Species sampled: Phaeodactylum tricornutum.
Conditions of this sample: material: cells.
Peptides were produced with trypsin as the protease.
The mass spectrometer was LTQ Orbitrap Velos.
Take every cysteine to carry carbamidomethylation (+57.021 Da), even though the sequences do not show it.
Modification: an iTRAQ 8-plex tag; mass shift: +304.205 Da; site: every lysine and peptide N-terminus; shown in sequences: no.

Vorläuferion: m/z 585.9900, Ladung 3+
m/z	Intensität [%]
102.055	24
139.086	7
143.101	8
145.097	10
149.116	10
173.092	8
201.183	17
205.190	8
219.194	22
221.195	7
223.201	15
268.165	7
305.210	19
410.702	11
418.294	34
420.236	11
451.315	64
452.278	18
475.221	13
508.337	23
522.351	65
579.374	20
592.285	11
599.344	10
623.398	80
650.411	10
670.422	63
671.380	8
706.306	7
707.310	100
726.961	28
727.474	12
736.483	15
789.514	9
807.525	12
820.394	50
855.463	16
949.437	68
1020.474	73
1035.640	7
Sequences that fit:
1. DGDDLEALTAK (99%)
Formula: C61[13C]14H126N18[15N]2O27
Error: -1.7 ppm
Matched intensity: 62%
Bond coverage: 9 of 10
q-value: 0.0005
From protein: Molecular chaperone DnaK (PTTT1_LOCUS3338, A0A8J9T522)
Observed mass: 1754.948 Da
Assigned peaks:
E immonium: 102.055
internal TA-CO: 145.097
internal TA: 173.092
whole tag: 305.210
b1: 420.236
y1: 451.315
y2: 522.351
b3: 592.285
y3: 623.398
b4: 707.310
y4: 736.483
y5-H2O: 789.514
y5: 807.525
b5: 820.394
b6: 949.437
b7: 1020.474